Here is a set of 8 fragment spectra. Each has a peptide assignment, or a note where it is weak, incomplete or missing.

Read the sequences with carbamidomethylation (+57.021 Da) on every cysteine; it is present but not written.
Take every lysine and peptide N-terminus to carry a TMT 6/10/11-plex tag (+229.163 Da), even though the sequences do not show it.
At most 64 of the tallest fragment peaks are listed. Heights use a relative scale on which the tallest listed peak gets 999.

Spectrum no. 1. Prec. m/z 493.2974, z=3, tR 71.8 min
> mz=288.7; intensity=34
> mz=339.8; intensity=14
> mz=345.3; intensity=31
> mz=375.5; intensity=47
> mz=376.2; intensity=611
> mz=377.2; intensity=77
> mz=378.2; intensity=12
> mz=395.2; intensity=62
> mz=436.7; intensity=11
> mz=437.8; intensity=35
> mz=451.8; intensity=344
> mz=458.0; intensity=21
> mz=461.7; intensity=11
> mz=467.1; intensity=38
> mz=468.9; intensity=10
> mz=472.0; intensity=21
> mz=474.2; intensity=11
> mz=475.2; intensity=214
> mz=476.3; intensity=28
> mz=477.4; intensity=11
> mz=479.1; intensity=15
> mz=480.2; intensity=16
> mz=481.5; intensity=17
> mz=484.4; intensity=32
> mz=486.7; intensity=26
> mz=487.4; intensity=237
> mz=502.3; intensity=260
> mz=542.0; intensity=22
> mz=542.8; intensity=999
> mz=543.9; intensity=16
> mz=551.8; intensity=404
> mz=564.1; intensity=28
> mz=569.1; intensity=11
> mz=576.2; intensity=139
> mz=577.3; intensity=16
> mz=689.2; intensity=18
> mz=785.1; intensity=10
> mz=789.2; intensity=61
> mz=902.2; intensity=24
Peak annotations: 542.8 -> b8-H2O²⁺, 376.2 -> y1, 551.8 -> b8²⁺, 451.8 -> b6²⁺, 502.3 -> b7²⁺, 487.4 -> prec-H2O³⁺, 475.2 -> y2, 576.2 -> y3, 377.2 -> y1 M+1, 395.2 -> b5²⁺, 789.2 -> b5, 288.7 -> y3²⁺, 345.3 -> y4²⁺, 476.3 -> y2 M+1, 564.1 -> b3, 902.2 -> b6, 577.3 -> y3 M+1
Proposed peptides: {"NYGPQITVK": 0.99}
Theoretical neutral mass: 1476.8706 Da | Bonds covered: 5 of 8 | Measured neutral mass: 1476.870 Da | Order not shown by the fragments: N1-G3, P4-Q5

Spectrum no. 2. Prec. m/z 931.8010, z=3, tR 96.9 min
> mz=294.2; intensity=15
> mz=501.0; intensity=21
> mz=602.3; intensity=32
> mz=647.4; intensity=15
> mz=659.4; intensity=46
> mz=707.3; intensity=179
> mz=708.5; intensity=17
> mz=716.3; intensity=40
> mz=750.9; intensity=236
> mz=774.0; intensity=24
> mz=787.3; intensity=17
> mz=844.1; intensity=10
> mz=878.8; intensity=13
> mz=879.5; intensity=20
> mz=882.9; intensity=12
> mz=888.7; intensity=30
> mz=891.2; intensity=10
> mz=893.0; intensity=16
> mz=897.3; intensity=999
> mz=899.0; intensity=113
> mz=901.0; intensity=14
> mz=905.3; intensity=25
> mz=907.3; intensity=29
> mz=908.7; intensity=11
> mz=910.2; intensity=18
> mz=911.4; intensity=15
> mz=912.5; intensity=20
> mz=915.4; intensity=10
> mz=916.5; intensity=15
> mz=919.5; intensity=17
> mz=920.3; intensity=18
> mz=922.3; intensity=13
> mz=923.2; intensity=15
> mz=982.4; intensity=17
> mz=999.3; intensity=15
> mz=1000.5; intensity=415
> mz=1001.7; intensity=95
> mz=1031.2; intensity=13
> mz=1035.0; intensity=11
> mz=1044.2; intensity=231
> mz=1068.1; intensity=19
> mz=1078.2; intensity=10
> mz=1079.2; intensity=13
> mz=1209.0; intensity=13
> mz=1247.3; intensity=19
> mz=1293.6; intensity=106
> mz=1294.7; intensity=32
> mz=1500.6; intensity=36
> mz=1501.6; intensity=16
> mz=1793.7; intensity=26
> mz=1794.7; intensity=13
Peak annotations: 897.3 -> y19²⁺, 1000.5 -> b8, 750.9 -> y16²⁺, 1044.2 -> y22²⁺, 707.3 -> b5, 1293.6 -> b11, 659.4 -> y7, 716.3 -> y8, 1500.6 -> y16, 602.3 -> y6, 1294.7 -> b11 M+1, 1793.7 -> y19, 774.0 -> b14²⁺, 708.5 -> b5 M+1, 1501.6 -> y16 M+1, 1794.7 -> y19 M+1
Proposed peptides: {"GPPPEPPVPPVPGVSEDEAGGPGSADR": 0.90}
Theoretical neutral mass: 2792.3820 Da | Bonds covered: 7 of 26 | Measured neutral mass: 2792.381 Da | Order not shown by the fragments: G1-E5, P6-V8, P9-V11, P12-V14, S15-A19, P22-R27

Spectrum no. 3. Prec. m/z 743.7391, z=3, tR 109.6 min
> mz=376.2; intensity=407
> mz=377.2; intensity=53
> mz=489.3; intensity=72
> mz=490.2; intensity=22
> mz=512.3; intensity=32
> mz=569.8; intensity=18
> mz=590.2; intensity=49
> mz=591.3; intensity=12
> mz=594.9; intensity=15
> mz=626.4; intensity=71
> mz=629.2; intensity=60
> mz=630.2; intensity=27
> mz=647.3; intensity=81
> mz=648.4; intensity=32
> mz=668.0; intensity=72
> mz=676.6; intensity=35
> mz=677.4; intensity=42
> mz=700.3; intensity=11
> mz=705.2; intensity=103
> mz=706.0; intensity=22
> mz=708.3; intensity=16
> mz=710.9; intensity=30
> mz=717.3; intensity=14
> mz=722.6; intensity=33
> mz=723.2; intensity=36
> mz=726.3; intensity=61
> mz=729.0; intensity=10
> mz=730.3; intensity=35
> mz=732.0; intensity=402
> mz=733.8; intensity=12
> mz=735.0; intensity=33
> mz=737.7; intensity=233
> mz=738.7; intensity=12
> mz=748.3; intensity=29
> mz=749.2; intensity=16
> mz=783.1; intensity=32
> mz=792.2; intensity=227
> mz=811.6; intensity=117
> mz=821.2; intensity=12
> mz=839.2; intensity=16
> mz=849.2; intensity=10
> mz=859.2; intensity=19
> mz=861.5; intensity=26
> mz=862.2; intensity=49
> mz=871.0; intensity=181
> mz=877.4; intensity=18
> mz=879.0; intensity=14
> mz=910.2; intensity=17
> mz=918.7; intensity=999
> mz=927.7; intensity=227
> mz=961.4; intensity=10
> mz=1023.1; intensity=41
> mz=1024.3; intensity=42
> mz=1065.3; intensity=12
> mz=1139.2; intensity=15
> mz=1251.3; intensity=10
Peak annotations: 918.7 -> b15-H2O²⁺, 376.2 -> y1, 732.0 -> b11-H2O²⁺, 737.7 -> prec-H2O³⁺, 927.7 -> b15²⁺, 792.2 -> b12²⁺, 871.0 -> b14²⁺, 811.6 -> b13-H2O²⁺, 647.3 -> y4, 489.3 -> y2, 626.4 -> b9²⁺, 726.3 -> b4, 629.2 -> y4-H2O, 377.2 -> y1 M+1, 590.2 -> y3, 648.4 -> y4 M+1, 748.3 -> y5, 490.2 -> y2 M+1, 749.2 -> y5 M+1, 591.3 -> y3 M+1
Proposed peptides: {"S[Phospho]LSEIAIDLTETGTLK": 0.50, "SLS[Phospho]EIAIDLTETGTLK": 0.45}
Too few site-determining ions to place the modification firmly.
Measured neutral mass: 2228.195 Da

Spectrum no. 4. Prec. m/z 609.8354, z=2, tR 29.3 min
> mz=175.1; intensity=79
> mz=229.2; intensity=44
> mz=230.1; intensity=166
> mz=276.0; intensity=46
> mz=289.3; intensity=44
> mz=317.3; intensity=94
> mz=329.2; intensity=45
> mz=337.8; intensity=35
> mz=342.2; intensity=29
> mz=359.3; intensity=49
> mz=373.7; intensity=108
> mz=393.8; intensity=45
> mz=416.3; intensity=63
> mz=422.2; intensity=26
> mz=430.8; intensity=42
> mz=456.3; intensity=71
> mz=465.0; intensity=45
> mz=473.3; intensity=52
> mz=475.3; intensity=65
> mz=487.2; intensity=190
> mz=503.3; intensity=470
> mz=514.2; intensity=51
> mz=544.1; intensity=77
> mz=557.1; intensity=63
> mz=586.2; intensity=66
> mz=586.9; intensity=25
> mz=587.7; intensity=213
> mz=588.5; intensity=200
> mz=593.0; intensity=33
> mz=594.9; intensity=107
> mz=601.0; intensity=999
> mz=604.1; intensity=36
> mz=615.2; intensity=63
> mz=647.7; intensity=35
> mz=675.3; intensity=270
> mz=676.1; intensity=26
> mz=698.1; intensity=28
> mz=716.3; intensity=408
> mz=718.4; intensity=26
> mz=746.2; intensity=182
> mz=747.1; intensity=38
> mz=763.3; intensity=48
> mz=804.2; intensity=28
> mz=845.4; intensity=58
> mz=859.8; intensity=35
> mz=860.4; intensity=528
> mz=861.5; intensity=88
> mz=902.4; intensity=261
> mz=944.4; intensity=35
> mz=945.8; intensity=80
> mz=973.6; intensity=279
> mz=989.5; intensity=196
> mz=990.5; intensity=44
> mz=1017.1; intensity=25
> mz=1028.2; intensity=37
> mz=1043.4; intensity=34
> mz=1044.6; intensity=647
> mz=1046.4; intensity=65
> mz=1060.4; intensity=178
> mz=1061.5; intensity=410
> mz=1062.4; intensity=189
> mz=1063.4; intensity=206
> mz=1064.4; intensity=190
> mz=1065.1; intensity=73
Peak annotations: 601.0 -> prec-H2O²⁺, 1044.6 -> b9, 860.4 -> b7, 503.3 -> b3, 716.3 -> y7, 973.6 -> b8, 675.3 -> b5, 902.4 -> y9, 746.2 -> b6, 317.3 -> b1, 861.5 -> b7 M+1, 175.1 -> y1, 456.3 -> y4-NH3, 586.2 -> b4-H2O, 475.3 -> a3, 615.2 -> y6, 845.4 -> y8, 473.3 -> y4, 359.3 -> y3, 229.2 -> y2-NH3, 289.3 -> a1, 747.1 -> b6 M+1, 342.2 -> y3-NH3, 676.1 -> b5 M+1, 718.4 -> a6
Proposed peptides: {"SGETAANIAR": 0.99}
Theoretical neutral mass: 1217.6567 Da | Bonds covered: 9 of 9 | Measured neutral mass: 1217.656 Da | Order not shown by the fragments: none

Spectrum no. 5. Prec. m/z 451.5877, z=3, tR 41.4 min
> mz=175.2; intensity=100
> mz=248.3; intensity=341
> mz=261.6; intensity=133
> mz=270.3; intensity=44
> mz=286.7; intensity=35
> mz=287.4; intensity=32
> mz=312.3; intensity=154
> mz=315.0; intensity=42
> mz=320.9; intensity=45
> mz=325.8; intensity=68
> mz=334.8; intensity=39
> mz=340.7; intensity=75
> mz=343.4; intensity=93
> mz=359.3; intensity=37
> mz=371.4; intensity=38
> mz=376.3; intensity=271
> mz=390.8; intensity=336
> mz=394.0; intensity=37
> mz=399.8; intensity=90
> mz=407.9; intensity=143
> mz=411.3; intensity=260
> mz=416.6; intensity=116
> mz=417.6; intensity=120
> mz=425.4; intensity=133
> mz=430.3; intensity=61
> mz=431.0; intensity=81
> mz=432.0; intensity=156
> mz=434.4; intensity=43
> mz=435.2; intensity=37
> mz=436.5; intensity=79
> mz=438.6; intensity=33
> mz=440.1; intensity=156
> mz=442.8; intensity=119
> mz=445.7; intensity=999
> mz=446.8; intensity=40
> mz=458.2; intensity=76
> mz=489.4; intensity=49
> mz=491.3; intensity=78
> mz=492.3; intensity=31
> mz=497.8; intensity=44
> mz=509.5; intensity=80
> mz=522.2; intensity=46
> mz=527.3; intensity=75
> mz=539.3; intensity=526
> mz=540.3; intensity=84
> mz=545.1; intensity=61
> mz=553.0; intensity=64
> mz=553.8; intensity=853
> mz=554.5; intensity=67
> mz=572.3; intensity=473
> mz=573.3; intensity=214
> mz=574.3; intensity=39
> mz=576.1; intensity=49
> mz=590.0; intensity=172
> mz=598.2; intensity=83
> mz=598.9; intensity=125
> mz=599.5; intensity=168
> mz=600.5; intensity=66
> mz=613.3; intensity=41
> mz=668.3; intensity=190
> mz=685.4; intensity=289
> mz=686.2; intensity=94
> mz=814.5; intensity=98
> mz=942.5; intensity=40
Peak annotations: 445.7 -> prec-H2O³⁺, 539.3 -> y4, 572.3 -> b3, 685.4 -> b4, 411.3 -> y3, 573.3 -> b3 M+1, 668.3 -> y5, 590.0 -> b8²⁺, 312.3 -> y2, 407.9 -> b5²⁺, 175.2 -> y1, 814.5 -> b5, 686.2 -> b4 M+1, 343.4 -> b4²⁺, 540.3 -> y4 M+1, 458.2 -> b2, 430.3 -> a2, 522.2 -> y4-NH3, 497.8 -> y8²⁺, 270.3 -> y4²⁺, 942.5 -> b6, 359.3 -> b1
Proposed peptides: {"EVNLEQVHR": 0.99}
Theoretical neutral mass: 1351.7411 Da | Bonds covered: 8 of 8 | Measured neutral mass: 1351.741 Da | Order not shown by the fragments: none

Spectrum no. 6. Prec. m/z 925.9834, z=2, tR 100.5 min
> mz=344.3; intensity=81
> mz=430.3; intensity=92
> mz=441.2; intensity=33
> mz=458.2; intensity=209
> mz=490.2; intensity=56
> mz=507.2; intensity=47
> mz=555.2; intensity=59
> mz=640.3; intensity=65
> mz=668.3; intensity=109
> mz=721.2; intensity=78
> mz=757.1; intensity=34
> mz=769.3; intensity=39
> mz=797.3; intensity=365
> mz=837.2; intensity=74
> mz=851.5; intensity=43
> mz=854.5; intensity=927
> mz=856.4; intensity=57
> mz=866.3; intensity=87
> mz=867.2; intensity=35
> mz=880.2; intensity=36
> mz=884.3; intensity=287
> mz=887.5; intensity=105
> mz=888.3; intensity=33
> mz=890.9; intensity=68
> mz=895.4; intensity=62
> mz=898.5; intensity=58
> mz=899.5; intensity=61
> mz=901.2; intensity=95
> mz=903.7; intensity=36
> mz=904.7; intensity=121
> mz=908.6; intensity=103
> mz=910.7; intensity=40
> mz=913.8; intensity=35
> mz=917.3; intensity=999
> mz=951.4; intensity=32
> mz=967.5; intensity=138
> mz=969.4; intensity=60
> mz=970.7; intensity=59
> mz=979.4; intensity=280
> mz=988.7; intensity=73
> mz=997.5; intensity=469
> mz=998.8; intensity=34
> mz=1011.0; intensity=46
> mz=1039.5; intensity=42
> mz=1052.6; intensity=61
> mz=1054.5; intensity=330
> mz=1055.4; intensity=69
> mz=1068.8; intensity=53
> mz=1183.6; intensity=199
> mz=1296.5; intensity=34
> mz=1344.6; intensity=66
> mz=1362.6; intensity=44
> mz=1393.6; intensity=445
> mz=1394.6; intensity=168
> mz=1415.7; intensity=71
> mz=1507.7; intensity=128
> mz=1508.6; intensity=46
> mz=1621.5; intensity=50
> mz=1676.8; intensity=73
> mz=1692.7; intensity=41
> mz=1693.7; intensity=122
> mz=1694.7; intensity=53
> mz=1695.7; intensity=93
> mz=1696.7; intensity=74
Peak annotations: 917.3 -> prec-H2O²⁺, 854.5 -> y7, 997.5 -> b7, 1393.6 -> y12, 797.3 -> b5, 1054.5 -> y9, 884.3 -> b6, 979.4 -> b7-H2O, 458.2 -> b2, 1183.6 -> y10, 1394.6 -> y12 M+1, 967.5 -> y8, 1507.7 -> y13, 668.3 -> b4, 430.3 -> a2, 866.3 -> b6-H2O, 344.3 -> b1, 1676.8 -> b13, 1415.7 -> b11, 1055.4 -> y9 M+1, 1344.6 -> b10, 640.3 -> a4, 969.4 -> a7, 555.2 -> b3, 856.4 -> a6, 490.2 -> y4-NH3, 507.2 -> y4, 1508.6 -> y13 M+1, 867.2 -> b6-H2O M+1, 1296.5 -> y11, 441.2 -> b2-NH3
Proposed peptides: {"NNPIESIPSYAFNR": 0.99}
Theoretical neutral mass: 1849.9526 Da | Bonds covered: 10 of 13 | Measured neutral mass: 1849.952 Da | Order not shown by the fragments: P8-Y10, F12-N13

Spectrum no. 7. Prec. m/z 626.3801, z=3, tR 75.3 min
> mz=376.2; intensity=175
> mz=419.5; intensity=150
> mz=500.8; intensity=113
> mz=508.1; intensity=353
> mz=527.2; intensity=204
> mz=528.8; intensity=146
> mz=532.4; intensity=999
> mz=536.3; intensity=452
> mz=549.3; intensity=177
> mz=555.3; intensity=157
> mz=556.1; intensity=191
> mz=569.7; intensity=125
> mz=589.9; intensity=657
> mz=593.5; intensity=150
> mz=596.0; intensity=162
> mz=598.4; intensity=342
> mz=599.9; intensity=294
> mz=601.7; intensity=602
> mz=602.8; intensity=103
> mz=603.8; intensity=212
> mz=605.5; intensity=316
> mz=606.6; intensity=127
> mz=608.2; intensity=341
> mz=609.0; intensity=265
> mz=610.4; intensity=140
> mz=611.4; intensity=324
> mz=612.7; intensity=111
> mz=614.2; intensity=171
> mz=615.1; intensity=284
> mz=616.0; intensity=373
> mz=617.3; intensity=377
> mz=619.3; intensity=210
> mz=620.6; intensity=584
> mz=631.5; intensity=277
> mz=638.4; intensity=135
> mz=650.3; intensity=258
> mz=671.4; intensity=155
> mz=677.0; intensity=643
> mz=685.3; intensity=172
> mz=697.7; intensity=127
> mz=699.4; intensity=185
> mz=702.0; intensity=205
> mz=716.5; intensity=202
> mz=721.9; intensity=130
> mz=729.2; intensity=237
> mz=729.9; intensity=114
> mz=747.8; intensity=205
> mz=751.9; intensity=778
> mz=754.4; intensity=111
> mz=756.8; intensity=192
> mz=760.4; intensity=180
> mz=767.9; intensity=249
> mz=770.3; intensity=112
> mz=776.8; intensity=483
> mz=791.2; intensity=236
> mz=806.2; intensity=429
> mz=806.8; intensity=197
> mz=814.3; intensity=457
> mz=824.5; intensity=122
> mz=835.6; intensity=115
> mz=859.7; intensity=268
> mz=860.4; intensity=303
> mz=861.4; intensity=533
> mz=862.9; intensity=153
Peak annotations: 532.4 -> y2, 751.9 -> b11²⁺, 589.9 -> y8²⁺, 620.6 -> prec-H2O³⁺, 814.3 -> b5, 617.3 -> b9²⁺, 767.9 -> y11²⁺, 699.4 -> b4, 376.2 -> y1
Proposed peptides: {"LLQDDITFGLRK": 0.90}
Theoretical neutral mass: 1876.1188 Da | Bonds covered: 6 of 11 | Measured neutral mass: 1876.118 Da | Order not shown by the fragments: L2-D4, I6-G9

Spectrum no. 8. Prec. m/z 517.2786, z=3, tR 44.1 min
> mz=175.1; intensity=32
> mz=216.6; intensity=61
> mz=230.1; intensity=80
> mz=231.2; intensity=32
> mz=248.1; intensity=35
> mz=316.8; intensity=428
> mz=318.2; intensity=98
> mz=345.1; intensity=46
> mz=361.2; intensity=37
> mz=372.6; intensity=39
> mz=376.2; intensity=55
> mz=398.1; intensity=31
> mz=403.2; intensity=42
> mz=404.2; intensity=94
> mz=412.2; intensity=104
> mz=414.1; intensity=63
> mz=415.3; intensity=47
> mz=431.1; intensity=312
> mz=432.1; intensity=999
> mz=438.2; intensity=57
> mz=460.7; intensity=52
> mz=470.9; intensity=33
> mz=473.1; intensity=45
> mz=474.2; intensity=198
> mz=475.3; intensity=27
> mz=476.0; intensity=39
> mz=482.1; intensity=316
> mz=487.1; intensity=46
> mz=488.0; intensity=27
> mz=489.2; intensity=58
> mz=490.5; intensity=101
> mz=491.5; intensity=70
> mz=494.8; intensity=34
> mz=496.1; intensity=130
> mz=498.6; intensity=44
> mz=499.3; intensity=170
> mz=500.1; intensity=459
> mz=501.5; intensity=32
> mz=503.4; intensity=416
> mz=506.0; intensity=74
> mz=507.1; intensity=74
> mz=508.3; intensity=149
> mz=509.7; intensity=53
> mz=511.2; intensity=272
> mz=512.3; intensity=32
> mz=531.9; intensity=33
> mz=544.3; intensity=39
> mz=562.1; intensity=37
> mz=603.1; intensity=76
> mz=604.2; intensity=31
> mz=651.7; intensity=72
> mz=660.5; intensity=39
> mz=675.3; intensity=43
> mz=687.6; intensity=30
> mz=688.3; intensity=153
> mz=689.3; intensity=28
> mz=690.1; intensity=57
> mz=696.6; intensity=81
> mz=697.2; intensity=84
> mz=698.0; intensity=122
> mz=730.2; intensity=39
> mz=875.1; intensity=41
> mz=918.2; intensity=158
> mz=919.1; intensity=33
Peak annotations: 432.1 -> y3, 316.8 -> y5²⁺, 431.1 -> y7²⁺, 511.2 -> prec-H2O³⁺, 474.2 -> b2 or y8²⁺, 918.2 -> b6, 688.3 -> b10²⁺, 603.1 -> b3, 414.1 -> y3-H2O, 690.1 -> b4, 919.1 -> b6 M+1, 175.1 -> y1
Proposed peptides: {"LMESLDAETRR": 0.95}
Theoretical neutral mass: 1548.8133 Da | Bonds covered: 5 of 10 | Measured neutral mass: 1548.814 Da | Order not shown by the fragments: L1-E3, L5-D6, A7-E8, T9-R10

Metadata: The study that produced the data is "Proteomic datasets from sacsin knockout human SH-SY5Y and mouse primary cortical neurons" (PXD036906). Sample from Mus musculus. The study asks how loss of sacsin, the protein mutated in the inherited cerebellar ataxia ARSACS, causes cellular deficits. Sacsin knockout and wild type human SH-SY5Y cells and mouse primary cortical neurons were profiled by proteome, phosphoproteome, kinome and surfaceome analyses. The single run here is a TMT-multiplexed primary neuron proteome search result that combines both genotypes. Digested with trypsin. Fragment ions were generated by CID. Expect fragment mass errors of up to 0.5 m/z.